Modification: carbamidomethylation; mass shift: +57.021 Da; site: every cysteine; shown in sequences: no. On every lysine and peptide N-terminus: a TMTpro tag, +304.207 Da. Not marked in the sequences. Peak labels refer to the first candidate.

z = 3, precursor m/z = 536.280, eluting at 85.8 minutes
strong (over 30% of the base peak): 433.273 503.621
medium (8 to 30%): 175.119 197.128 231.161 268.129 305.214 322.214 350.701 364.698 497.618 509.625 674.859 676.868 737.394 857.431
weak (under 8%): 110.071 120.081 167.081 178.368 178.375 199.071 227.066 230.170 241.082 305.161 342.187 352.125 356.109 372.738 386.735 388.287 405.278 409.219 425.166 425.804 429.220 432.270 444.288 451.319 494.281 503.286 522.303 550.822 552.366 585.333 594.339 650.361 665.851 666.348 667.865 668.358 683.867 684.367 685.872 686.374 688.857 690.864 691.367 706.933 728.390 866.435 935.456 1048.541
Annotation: imm(F) = 120.081; y(1) = 175.119; b(1)(2+) = 231.161; y(2)-NH3 = 305.161; whole tag = 305.214; b(3)-H3PO4(2+) = 322.214; b(4)-H3PO4(2+) = 386.735; y(3) = 409.219; b(6)-H3PO4(2+) = 494.281; precursor-H3PO4(3+) = 503.621; y(4) = 522.303; b(7)-H3PO4(2+) = 550.822; b(8)-H3PO4(2+) = 594.339; y(5) = 650.361; y(6) = 737.394; y(7) = 866.435; y(8)-H3PO4 = 935.456; y(9)-H3PO4 = 1048.541
Ranked matches:
  RLS(ph)ESQLSFR | secure
PTMs: phosphorylation on S3; Matched intensity: 36%; Bond coverage: 7 of 9; Source protein: RNA-binding protein 14 (Rbm14, Q8C2Q3); Residues: 616-625; Taxon: Mus musculus; Order taken from the database: L2-S3, S8-F9

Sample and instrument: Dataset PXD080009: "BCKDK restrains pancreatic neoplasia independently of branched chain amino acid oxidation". The origin of the sample is Mus musculus. The sample: material: pancreas tissue; extract: phosphopeptide enrichment (Fe-NTA). Protein cleavage by trypsin. Data were collected with HCD fragmentation on Orbitrap Fusion Lumos.